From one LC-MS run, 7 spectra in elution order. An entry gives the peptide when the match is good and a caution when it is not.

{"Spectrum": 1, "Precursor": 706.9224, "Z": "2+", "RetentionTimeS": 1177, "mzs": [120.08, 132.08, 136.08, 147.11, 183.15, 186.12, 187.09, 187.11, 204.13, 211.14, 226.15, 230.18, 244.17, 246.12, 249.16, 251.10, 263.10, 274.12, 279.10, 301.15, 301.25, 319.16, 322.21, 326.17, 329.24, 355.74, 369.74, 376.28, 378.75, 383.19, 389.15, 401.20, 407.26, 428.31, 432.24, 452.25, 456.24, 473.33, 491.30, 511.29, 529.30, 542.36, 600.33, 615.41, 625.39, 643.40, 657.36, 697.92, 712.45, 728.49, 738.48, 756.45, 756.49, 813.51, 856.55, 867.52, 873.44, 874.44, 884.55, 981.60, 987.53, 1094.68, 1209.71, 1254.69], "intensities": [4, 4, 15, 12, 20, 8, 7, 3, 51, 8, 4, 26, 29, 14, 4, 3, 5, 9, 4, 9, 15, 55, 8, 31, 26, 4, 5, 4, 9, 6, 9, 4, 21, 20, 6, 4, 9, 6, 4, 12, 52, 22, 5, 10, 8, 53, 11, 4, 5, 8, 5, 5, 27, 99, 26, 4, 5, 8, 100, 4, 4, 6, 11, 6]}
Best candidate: unidentified
Neutral mass: 1411.830 Da

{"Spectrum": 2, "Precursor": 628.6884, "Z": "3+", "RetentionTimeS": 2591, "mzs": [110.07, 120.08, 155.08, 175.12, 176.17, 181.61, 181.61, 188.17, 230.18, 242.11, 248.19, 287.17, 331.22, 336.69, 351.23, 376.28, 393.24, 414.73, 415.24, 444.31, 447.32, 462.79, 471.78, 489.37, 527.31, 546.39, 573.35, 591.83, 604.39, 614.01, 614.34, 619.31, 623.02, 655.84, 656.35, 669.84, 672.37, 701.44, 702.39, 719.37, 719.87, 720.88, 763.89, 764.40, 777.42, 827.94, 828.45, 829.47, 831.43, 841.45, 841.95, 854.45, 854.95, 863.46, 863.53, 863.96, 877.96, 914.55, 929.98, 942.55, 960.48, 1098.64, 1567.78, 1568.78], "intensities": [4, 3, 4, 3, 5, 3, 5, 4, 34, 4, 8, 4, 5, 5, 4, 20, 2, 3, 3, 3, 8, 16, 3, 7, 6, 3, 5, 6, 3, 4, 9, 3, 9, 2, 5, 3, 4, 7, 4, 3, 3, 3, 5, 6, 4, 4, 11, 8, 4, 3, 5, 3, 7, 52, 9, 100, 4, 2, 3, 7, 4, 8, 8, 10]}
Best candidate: no confident match
Neutral mass: 1883.043 Da

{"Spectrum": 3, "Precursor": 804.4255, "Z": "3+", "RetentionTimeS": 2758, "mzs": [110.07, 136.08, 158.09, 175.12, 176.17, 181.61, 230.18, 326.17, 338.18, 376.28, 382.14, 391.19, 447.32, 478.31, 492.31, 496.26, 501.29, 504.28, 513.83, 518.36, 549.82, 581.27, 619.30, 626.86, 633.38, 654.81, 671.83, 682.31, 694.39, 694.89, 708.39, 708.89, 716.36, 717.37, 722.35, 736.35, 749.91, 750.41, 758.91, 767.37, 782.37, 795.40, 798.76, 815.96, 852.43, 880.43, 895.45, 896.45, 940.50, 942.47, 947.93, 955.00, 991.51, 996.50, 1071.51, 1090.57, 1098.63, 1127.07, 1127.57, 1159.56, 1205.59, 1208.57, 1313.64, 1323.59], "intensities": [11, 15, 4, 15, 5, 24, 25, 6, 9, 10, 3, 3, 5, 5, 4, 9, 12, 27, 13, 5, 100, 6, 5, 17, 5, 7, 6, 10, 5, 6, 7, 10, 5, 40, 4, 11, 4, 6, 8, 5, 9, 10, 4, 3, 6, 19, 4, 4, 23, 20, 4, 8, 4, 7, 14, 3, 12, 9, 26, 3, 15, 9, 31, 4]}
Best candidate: [TMT6plex]-LK[TMT6plex]D[Dehydrated]GEDPGYTLYDLSER 45%; else [TMT6plex]-LK[TMT6plex]DGE[Dehydrated]DPGYTLYDLSER 35%; else [TMT6plex]-LK[TMT6plex]DGED[Dehydrated]PGYTLYDLSER 10%
Positional isomers that this scan does not fully resolve.
Taxon: Escherichia coli
Neutral mass: 2410.255 Da
Peak labels (top candidate): 136.08 [immonium Y], 158.09 [y1-NH3], 175.12 [y1], 391.19 [y3], 492.31 [b5++], 504.28 [y4], 549.82 [b6++], 619.30 [y5], 626.86 [b8++], 708.39 [b9++], 708.89 [b9++ iso1], 749.91 [b10-H2O++], 750.41 [b10-H2O++ iso1], 758.91 [b10++], 782.37 [y6], 798.76 [p-NH3+++], 895.45 [y7], 896.45 [y7 iso1], 996.50 [y8], 1098.63 [b6], 1159.56 [y9], 1313.64 [y11]

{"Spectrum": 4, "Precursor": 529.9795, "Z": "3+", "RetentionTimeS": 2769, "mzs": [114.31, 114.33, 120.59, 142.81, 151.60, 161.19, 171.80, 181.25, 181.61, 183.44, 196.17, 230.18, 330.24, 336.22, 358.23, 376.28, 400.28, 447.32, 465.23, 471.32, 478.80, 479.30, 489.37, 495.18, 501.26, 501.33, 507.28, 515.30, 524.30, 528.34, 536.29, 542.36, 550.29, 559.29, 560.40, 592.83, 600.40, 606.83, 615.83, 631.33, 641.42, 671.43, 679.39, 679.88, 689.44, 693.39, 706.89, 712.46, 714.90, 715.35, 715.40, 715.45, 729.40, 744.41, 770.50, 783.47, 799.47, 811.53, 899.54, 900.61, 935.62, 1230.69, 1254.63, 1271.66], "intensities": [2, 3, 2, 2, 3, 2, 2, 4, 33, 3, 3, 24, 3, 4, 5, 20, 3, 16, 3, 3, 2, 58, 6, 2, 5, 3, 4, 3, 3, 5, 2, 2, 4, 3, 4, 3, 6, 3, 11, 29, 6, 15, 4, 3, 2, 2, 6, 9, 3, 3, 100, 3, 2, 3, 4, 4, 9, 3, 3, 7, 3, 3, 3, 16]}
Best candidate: unknown
Neutral mass: 1586.917 Da

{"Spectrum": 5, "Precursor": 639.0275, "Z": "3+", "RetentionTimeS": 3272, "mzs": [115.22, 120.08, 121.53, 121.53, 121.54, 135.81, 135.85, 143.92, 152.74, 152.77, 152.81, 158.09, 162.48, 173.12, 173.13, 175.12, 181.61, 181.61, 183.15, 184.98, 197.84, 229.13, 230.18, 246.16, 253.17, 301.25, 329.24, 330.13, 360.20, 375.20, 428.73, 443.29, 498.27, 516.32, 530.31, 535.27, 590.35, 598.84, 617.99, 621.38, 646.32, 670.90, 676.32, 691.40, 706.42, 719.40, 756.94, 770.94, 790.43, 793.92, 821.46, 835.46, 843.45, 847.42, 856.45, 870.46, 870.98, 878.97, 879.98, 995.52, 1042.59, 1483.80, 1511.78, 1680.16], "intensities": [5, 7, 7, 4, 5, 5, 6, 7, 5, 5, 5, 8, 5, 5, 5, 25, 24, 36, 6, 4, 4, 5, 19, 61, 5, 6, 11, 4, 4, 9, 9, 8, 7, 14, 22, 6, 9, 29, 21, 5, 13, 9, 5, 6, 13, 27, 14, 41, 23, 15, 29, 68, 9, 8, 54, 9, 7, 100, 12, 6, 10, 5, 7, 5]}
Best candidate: [TMT6plex]-VNFEALRPLAAEEAR 99%
Theoretical neutral mass: 1914.0526 Da
Taxon: Escherichia coli
Neutral mass: 1914.061 Da
Peak labels: 120.08 [immonium F], 158.09 [y1-NH3], 175.12 [y1], 229.13 [y2-NH3], 246.16 [y2], 301.25 [a1], 329.24 [b1], 330.13 [internal AEE], 375.20 [y3], 428.73 [y8++], 443.29 [b2], 498.27 [y9-NH3++], 530.31 [b7++], 590.35 [b3], 598.84 [y11++], 646.32 [y6], 670.90 [b10++], 691.40 [a4], 706.42 [b11++], 719.40 [b4], 770.94 [b12++], 790.43 [b5], 793.92 [y14++], 835.46 [b13++], 856.45 [y8], 870.98 [b14++], 995.52 [y9-NH3], 1042.59 [b7-NH3]

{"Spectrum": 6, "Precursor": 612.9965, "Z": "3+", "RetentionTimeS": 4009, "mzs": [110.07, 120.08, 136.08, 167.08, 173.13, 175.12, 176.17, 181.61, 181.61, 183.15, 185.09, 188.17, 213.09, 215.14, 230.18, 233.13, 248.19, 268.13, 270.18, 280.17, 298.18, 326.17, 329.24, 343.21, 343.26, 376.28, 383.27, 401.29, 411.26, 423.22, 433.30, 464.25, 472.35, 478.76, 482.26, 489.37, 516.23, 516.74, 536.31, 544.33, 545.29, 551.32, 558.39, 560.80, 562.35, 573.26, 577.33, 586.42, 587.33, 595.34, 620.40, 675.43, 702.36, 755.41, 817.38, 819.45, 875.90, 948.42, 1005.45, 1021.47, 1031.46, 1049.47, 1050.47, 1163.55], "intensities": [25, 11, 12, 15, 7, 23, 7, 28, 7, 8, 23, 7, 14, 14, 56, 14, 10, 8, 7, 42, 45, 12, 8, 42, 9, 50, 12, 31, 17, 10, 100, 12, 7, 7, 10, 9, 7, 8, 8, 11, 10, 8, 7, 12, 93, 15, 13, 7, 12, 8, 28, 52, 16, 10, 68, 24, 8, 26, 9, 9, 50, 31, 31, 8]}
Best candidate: [TMT6plex]-LT[Formyl]DDDMTIIEGK[TMT6plex] 85%
Theoretical neutral mass: 1835.9592 Da
Taxon: Escherichia coli
Neutral mass: 1835.968 Da
Peak labels: 343.26 [b1], 376.28 [y1], 433.30 [y2], 544.33 [y3-H2O], 562.35 [y3], 587.33 [b3], 675.43 [y4], 702.36 [b4], 817.38 [b5], 948.42 [b6], 1021.47 [a7], 1031.46 [b7-H2O], 1049.47 [b7], 1050.47 [b7 iso1]

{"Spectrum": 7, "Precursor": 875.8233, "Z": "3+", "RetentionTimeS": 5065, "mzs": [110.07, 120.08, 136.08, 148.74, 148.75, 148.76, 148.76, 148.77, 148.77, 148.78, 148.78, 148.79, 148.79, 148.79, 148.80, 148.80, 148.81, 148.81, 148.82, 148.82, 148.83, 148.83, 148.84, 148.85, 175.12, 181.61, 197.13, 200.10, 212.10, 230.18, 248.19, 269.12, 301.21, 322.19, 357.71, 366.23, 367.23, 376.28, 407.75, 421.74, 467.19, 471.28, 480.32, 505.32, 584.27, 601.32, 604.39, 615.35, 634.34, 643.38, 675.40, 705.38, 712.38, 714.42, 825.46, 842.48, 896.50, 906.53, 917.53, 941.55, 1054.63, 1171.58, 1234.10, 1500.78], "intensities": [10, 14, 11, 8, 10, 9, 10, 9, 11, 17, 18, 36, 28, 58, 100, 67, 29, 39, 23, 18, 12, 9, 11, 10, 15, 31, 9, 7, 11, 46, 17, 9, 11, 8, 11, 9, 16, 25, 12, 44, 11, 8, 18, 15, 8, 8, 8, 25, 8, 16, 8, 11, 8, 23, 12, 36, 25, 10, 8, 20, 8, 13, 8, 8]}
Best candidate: HIYAQVIAPNGSEVLVAASTVEK[TMT6plex] 50%
Neutral mass: 2624.448 Da
Peak labels: 110.07 [immonium H], 136.08 [immonium Y], 376.28 [y1], 505.32 [y2], 604.39 [y3], 712.38 [b6], 825.46 [b7], 896.50 [b8], 917.53 [y7-NH3]

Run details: The sample was prepared from Escherichia coli. DH5-alpha E. coli grown in LB, lysed, trypsin-digested, TMT-labelled and multiplexed with varying carrier proteome and BSA; analysed on Orbitrap Fusion by data-dependent MS2 or SPS-MS3 with real-time search. The enzyme used for digestion was trypsin. These are HCD spectra acquired on Orbitrap Fusion.